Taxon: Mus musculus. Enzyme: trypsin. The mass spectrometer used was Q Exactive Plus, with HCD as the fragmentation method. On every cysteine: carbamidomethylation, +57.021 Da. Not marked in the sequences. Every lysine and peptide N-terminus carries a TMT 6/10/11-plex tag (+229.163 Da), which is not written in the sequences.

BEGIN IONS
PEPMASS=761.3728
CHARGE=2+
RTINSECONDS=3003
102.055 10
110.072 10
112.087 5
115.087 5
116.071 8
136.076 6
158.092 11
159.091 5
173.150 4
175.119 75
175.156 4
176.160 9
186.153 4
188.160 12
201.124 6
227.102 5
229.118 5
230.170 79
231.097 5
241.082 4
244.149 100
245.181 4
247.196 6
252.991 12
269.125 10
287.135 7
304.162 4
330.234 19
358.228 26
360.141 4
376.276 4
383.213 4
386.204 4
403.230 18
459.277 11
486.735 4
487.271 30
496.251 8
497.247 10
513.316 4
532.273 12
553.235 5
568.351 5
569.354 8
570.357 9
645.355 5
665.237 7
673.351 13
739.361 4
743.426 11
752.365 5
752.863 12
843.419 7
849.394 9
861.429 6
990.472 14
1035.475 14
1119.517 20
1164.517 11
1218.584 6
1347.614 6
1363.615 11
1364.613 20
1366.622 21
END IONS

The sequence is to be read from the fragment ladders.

With a charge of 2+, the precursor at m/z 761.3728 amounts to 1520.731 Da as a neutral molecule.

y series, C-terminal residue first, counted from water plus a proton (19.018):
y1 175.119: +156.101 = R
y2 304.162: +129.043 = E
y3 403.230: +99.068 = V
y4 532.273: +129.043 = E
y? 849.394: +317.121 = perhaps M + W (order unknown)
y? 1035.475: +186.081 = W
y? 1164.517: +129.042 = E
Delta mass, final y ion to intact peptide (MH+): 357.22 = Q with the terminal +229.16

Beginning at a proton (1.007), read the b ions from the N-terminus:
b1 358.228: +357.221 = Q with the terminal +229.16
b2 487.271: +129.043 = E
b3 673.351: +186.080 = W
b5 861.429: +188.078 = perhaps G + M, or S + T (order unknown)
b6 990.472: +129.043 = E
b7 1119.517: +129.045 = E
b8 1218.584: +99.067 = V
MH+ less water exceeds the last b ion by 285.14, corresponding to perhaps E + R, or V + W (order unknown)

What the steps support is QEW[188.078 Da]EEVER; they leave the rest open.

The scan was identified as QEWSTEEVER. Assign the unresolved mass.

Gap 188.078 -> ST (188.080)
Its calculated mass is 1520.731 Da, and the precursor gives 1520.731.

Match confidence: 0.99
Peaks accounted for: 102.055 immonium E; 112.087 immonium R-NH3; 158.092 y1-NH3; 159.091 immonium W; 175.119 y1; 201.124 internal EV-CO; 229.118 internal EV; 230.170 tag ion; 231.097 internal TE; 287.135 y2-NH3; 304.162 y2; 330.234 a1; 358.228 b1; 360.141 internal TEE; 386.204 y3-NH3; 403.230 y3; 459.277 a2; 487.271 b2; 532.273 y4; 645.355 a3; 673.351 b3; 752.365 p-H2O++; 752.863 p-NH3++; 843.419 b5-H2O; 849.394 y7; 861.429 b5; 990.472 b6; 1035.475 y8; 1119.517 b7; 1164.517 y9; 1218.584 b8